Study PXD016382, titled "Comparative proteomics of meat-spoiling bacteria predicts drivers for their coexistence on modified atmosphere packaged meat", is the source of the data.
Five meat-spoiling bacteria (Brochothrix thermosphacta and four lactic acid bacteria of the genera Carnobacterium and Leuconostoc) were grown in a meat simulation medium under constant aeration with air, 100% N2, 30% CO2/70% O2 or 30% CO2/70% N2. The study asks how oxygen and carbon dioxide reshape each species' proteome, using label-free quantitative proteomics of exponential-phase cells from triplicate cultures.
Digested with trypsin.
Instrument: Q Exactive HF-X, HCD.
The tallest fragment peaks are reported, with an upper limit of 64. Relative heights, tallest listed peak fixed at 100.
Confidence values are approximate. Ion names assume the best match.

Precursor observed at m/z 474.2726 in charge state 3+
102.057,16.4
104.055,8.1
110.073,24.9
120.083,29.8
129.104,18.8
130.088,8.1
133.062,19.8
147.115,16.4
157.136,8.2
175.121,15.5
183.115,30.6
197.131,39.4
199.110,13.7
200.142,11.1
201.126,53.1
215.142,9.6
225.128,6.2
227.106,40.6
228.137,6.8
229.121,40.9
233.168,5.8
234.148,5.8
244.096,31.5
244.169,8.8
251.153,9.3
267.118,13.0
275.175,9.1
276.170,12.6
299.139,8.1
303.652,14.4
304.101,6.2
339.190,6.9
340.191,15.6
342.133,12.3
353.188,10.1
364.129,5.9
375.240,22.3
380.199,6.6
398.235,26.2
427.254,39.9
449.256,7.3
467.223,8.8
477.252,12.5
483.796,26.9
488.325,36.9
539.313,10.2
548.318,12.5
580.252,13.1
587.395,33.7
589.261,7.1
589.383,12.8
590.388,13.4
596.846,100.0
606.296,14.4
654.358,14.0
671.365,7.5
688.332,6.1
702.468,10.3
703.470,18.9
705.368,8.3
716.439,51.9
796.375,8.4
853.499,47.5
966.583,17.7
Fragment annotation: 102.057 = E immonium | 110.073 = H immonium | 175.121 = y1 | 199.110 = internal-PE-CO | 201.126 = a2 | 227.106 = internal-PE | 229.121 = b2 | 251.153 = internal-LH | 276.170 = y2 | 340.191 = internal-PEL | 342.133 = internal-DPE | 353.188 = b6++ | 375.240 = y3 | 380.199 = internal-ELH | 398.235 = y10+++ | 427.254 = y7++ | 477.252 = internal-PELH | 483.796 = y8++ | 488.325 = y4 | 539.313 = y9-H2O++ | 548.318 = y9++ | 587.395 = y5 | 596.846 = y10++ | 606.296 = internal-PELHE | 654.358 = y11++ | 705.368 = b6 | 716.439 = y6 | 853.499 = y7 | 966.583 = y8
Best candidate: IDPELHEVLVTR, probability 99%
Molecular formula: C63H105N17O20 | Theoretical neutral mass: 1419.7722 Da | Bonds covered: 11 of 11 | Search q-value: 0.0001